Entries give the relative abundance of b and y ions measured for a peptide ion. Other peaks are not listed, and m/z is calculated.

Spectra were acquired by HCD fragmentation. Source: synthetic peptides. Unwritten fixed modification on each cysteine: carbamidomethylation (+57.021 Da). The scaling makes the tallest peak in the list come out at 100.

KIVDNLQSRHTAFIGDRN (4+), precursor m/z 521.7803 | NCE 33
[133.061, 10] <y1>
[231.109, 1] <y4^2>
[242.186, 4] <b2>
[287.651, 5] <y5^2>
[289.162, 16] <y2>
[341.255, 2] <b3>
[361.185, 2] <y6^2>
[396.704, 1] <y7^2>
[397.891, 6] <b10^3>
[404.189, 4] <y3>
[425.218, 1] <y11^3>
[431.574, 14] <b11^3>
[455.253, 9] <b12^3>
[456.282, 4] <b4>
[461.210, 100] <y4>
[505.599, 1] <y13^3>
[527.804, 3] <b9^2>
[543.613, 2] <y14^3>
[570.325, 4] <b5>
[574.294, 46] <y5>
[581.956, 3] <y15^3>
[593.807, 1] <y10^2>
[596.333, 15] <b10^2>
[599.320, 1] <b16^3>
[614.978, 9] <y16^3>
[637.323, 15] <y11^2>
[646.857, 6] <b11^2>
[652.673, 5] <y17^3>
[682.376, 22] <b12^2>
[701.353, 15] <y12^2>
[721.363, 33] <y6>
[755.910, 14] <b13^2>
[757.895, 2] <y13^2>
[792.400, 6] <y7>
[814.916, 3] <y14^2>
[872.430, 9] <y15^2>
[893.448, 2] <y8>
[921.964, 2] <y16^2>

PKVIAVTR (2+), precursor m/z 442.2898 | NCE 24
[175.119, 3] <y1>
[226.155, 44] <b2>
[276.167, 2] <y2>
[325.223, 24] <b3>
[375.235, 4] <y3>
[393.763, 20] <y7^2>
[438.307, 7] <b4>
[446.272, 20] <y4>
[509.345, 2] <b5>
[559.356, 47] <y5>
[608.413, 1] <b6>
[658.425, 100] <y6>
[786.520, 10] <y7>

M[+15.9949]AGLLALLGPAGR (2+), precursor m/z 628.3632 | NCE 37
[175.119, 14] <y1>
[219.080, 93] <b2>
[232.140, 4] <y2>
[276.101, 52] <b3>
[389.185, 25] <b4>
[400.230, 18] <y4>
[457.252, 82] <y5>
[502.269, 6] <b5>
[570.336, 55] <y6>
[573.307, 8] <b6>
[683.420, 52] <y7>
[686.391, 3] <b7>
[754.457, 100] <y8>
[867.541, 79] <y9>
[980.625, 17] <y10>
[1037.647, 40] <y11>
[1108.684, 11] <y12>

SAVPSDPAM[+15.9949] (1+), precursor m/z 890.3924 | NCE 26
[159.076, 1] <b2>
[166.053, 2] <y1>
[237.090, 1] <y2>
[258.145, 1] <b3>
[334.143, 48] <y3>
[355.198, 1] <b4>
[442.230, 1] <b5>
[449.170, 8] <y4>
[536.202, 1] <y5>
[557.257, 4] <b6>
[633.255, 100] <y6>
[654.309, 1] <b7>
[725.346, 5] <b8>
[732.323, 9] <y7>

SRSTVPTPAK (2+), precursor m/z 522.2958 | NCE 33
[147.113, 44] <y1>
[218.150, 17] <y2>
[244.140, 3] <b2>
[314.674, 8] <b6^2>
[315.203, 81] <y3>
[331.172, 2] <b3>
[365.198, 3] <b7^2>
[413.725, 3] <b8^2>
[416.250, 5] <y4>
[432.220, 5] <b4>
[513.303, 37] <y5>
[531.289, 54] <b5>
[612.372, 2] <y6>
[628.341, 4] <b6>
[713.419, 1] <y7>
[729.389, 100] <b7>
[800.451, 4] <y8>
[826.442, 3] <b8>
[897.479, 25] <b9>

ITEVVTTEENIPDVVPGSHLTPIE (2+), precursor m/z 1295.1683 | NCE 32
[344.182, 20] <b3>
[443.250, 27] <b4>
[542.318, 10] <b5>
[709.388, 8] <y6>
[950.494, 100] <y9>
[1049.563, 15] <y10>
[1116.542, 15] <b10>
[1116.573, 15] <b21^2>
[1148.631, 8] <y11>
[1229.626, 15] <b11>
[1360.711, 50] <y13>
[1473.795, 8] <y14>

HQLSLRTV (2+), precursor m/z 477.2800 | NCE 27
[110.071, 61] <imm H>
[118.086, 3] <y1>
[219.134, 2] <y2>
[266.125, 45] <b2>
[288.179, 1] <y5^2>
[368.217, 6] <b6^2>
[375.235, 3] <y3>
[379.209, 5] <b3>
[408.751, 3] <y7^2>
[418.741, 4] <b7^2>
[466.241, 1] <b4>
[488.319, 4] <y4>
[575.351, 26] <y5>
[579.325, 1] <b5>
[688.435, 100] <y6>
[816.494, 81] <y7>
[836.474, 1] <b7>

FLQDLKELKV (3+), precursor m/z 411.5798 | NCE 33
[118.086, 51] <y1>
[246.181, 100] <y2>
[261.160, 39] <b2>
[308.705, 16] <y5^2>
[359.265, 43] <y3>
[365.247, 31] <y6^2>
[422.761, 9] <y7^2>
[486.790, 22] <y8^2>
[488.308, 41] <y4>
[504.245, 11] <b4>
[543.332, 20] <y9^2>
[616.403, 57] <y5>
[729.487, 25] <y6>
[844.514, 50] <y7>
[972.572, 10] <y8>

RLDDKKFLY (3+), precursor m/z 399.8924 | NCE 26
[182.081, 67] <y1>
[270.192, 3] <b2>
[295.165, 5] <y2>
[314.674, 1] <b5^2>
[349.715, 19] <y5^2>
[378.722, 13] <b6^2>
[385.219, 100] <b3>
[407.229, 86] <y6^2>
[452.256, 24] <b7^2>
[464.742, 1] <y7^2>
[500.246, 31] <b4>
[508.798, 75] <b8^2>
[570.329, 12] <y4>
[628.341, 6] <b5>
[698.424, 2] <y5>
[756.436, 7] <b6>
[903.505, 1] <b7>

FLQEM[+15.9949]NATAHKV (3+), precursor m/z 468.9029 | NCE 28
[118.086, 2] <y1>
[192.124, 1] <y3^2>
[227.642, 2] <y4^2>
[246.181, 28] <y2>
[261.160, 44] <b2>
[278.166, 6] <y5^2>
[313.685, 5] <y6^2>
[370.706, 4] <y7^2>
[383.240, 23] <y3>
[389.218, 9] <b3>
[444.224, 11] <y8^2>
[454.277, 21] <y4>
[508.745, 25] <y9^2>
[518.261, 7] <b4>
[555.325, 47] <y5>
[572.774, 100] <y10^2>
[626.362, 11] <y6>
[629.316, 53] <y11^2>
[665.296, 7] <b5>
[740.405, 12] <y7>
[779.339, 10] <b6>
[850.376, 1] <b7>
[887.440, 6] <y8>
[1016.483, 6] <y9>

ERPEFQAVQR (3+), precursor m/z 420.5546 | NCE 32
[175.119, 73] <y1>
[201.627, 6] <y3^2>
[286.151, 32] <b2>
[303.178, 49] <y2>
[330.161, 4] <b5^2>
[383.204, 6] <b3>
[402.246, 47] <y3>
[473.283, 100] <y4>
[512.246, 99] <b4>
[565.807, 4] <y9^2>
[601.342, 15] <y5>
[659.315, 34] <b5>
[787.373, 7] <b6>
[858.410, 8] <b7>

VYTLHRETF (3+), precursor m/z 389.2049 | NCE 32
[166.086, 19] <y1>
[263.139, 3] <b2>
[267.134, 3] <y2>
[345.172, 52] <y5^2>
[401.714, 23] <y6^2>
[452.238, 25] <y7^2>
[533.769, 21] <y8^2>
[552.278, 35] <y4>
[689.337, 100] <y5>
[802.421, 63] <y6>
[903.468, 29] <y7>

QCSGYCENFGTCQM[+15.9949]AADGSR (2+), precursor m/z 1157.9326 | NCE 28
[175.119, 9] <y1>
[262.151, 8] <y2>
[289.096, 28] <b2>
[319.172, 83] <y3>
[376.129, 5] <b3>
[433.150, 5] <b4>
[434.199, 44] <y4>
[505.237, 44] <y5>
[576.274, 36] <y6>
[596.213, 16] <b5>
[723.309, 29] <y7>
[851.368, 21] <y8>
[860.330, 6] <y15^2>
[885.287, 5] <b7>
[999.329, 9] <b8>
[1011.398, 43] <y9>
[1013.888, 14] <y18^2>
[1112.446, 27] <y10>
[1169.467, 100] <y11>
[1316.536, 38] <y12>
[1430.579, 30] <y13>
[1559.621, 6] <y14>

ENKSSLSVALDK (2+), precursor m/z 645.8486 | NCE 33
[147.113, 35] <y1>
[244.093, 9] <b2>
[262.140, 65] <y2>
[330.172, 2] <b6^2>
[372.188, 4] <b3>
[375.224, 32] <y3>
[446.261, 50] <y4>
[459.220, 12] <b4>
[524.306, 39] <y10^2>
[545.329, 12] <y5>
[546.252, 2] <b5>
[581.327, 18] <y11^2>
[632.361, 37] <y6>
[659.336, 3] <b6>
[745.445, 19] <y7>
[832.477, 52] <y8>
[845.436, 2] <b8>
[916.473, 3] <b9>
[919.509, 100] <y9>
[1029.557, 3] <b10>
[1047.604, 16] <y10>
[1144.584, 4] <b11>